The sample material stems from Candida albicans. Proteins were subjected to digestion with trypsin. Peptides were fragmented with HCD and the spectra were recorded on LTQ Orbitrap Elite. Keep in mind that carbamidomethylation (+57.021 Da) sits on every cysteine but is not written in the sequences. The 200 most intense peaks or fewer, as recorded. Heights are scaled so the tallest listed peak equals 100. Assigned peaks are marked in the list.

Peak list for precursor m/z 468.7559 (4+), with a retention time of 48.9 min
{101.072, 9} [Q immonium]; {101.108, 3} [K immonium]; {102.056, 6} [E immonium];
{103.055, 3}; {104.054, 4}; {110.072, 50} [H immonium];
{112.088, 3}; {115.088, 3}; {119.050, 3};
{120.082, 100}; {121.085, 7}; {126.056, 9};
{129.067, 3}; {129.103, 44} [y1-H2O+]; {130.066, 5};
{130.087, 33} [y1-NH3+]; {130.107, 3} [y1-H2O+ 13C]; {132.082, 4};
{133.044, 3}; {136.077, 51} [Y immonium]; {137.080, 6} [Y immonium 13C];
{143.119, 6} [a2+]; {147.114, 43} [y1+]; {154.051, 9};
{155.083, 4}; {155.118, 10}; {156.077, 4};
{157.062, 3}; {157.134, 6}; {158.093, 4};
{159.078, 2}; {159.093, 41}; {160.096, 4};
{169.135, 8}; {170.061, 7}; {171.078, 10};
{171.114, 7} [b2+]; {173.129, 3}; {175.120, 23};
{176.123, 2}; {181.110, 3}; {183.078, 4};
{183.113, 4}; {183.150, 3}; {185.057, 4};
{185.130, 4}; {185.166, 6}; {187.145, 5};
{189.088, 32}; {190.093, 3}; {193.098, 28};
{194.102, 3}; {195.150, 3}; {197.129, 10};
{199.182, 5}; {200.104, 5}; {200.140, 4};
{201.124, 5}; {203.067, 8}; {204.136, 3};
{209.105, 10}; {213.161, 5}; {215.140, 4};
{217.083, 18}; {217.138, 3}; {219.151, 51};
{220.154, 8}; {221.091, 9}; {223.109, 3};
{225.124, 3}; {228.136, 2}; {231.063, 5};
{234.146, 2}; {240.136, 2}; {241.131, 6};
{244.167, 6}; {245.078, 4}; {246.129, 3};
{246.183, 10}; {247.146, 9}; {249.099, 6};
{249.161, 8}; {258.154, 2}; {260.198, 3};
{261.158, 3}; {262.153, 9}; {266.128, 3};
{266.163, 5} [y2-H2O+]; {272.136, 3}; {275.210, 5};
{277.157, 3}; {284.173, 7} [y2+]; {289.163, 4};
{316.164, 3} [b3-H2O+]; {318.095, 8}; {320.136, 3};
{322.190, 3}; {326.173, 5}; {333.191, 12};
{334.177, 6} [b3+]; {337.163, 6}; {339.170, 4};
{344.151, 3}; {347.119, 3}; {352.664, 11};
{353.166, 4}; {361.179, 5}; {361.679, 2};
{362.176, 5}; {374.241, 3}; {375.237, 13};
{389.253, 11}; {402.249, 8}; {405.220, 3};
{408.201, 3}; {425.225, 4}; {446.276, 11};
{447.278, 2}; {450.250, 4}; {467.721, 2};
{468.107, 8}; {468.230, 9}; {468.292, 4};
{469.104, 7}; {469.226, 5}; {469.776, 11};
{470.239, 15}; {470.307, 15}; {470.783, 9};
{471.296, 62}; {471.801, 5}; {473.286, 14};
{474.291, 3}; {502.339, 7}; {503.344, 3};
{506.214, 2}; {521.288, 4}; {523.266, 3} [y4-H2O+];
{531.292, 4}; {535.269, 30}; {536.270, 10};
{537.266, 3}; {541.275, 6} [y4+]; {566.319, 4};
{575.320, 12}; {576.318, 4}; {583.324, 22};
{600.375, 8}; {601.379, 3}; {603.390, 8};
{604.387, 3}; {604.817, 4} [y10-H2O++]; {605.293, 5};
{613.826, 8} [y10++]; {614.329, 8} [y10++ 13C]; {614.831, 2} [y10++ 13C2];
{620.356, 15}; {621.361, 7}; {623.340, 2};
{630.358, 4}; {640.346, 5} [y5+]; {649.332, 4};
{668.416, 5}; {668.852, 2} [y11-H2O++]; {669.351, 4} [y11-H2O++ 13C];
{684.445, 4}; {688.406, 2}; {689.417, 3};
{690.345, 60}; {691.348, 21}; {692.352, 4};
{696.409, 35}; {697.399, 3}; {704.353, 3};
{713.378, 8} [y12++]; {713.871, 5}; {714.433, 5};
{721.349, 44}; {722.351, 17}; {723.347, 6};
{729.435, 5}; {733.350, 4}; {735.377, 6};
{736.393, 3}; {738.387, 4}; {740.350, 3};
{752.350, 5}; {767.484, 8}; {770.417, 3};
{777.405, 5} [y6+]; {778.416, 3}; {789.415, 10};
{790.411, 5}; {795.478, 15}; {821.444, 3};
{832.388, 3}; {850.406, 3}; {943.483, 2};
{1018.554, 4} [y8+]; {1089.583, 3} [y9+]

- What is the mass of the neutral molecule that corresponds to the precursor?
  1870.994 Da, from (m/z − 1.00728) × 4.

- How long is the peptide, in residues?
  Number of residues: 16.

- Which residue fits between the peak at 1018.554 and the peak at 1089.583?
  That is a gap of 71.029, so it matches alanine (A) (residue mass 71.037).

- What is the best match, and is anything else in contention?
  IGYIAQHALQHVEQHK (99%)
Another precursor seems to contribute: FVDELGTR [z=2] - 175.120: y1+ | 247.146: b2+ | 333.191: y3+ | 362.176: b3+ | 446.276: y4+ | 575.320: y5+ | 690.345: y6+ | 789.415: y7+